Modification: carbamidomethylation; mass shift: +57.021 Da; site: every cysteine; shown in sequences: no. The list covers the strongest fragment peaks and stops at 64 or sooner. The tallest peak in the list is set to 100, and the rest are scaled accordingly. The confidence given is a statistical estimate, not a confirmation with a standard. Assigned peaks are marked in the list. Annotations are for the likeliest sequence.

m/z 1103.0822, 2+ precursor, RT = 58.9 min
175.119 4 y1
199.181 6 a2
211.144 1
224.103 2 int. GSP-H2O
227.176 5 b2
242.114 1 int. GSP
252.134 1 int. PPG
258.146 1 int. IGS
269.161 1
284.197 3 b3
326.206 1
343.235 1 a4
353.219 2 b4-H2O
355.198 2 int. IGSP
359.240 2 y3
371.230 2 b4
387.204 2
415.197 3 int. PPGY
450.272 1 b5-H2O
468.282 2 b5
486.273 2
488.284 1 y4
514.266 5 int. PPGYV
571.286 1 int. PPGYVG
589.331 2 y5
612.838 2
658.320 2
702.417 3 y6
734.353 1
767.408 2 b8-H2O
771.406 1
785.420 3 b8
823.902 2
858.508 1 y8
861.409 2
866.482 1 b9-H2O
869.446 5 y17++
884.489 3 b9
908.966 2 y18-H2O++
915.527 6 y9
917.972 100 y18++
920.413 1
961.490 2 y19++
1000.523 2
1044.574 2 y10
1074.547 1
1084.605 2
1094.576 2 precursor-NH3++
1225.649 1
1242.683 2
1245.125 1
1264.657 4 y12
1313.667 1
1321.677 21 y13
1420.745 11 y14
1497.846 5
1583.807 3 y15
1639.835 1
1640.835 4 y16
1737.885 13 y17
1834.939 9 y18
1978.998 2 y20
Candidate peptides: {"LIGSPPGYVGYGEGGVLTEAIR": "99%"}
Mods: none; Calculated monoisotopic mass: 2204.1477 Da; Precursor error: +1.0 ppm; Explained intensity: 88%; Cleavages seen: 17 of 21; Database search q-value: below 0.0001; Source protein: Photorhabdus luminescens subsp. laumondii TTO1 complete genome segment 2/17 (plu0363, Q7N9H3); Protein positions: 666-687; Species: Photorhabdus laumondii

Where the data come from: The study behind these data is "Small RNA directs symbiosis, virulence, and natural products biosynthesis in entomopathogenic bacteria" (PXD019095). This one is from Photorhabdus laumondii. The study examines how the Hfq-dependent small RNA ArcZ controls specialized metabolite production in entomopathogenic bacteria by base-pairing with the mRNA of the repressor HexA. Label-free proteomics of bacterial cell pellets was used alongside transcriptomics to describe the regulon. Cell pellets lysed in deoxycholate buffer, reduced with TCEP, alkylated with chloroacetamide, trypsin digested, desalted on C18 spin columns; nanoLC C18 30 min gradient on Q Exactive Plus, label-free quantification. The digest was prepared with trypsin.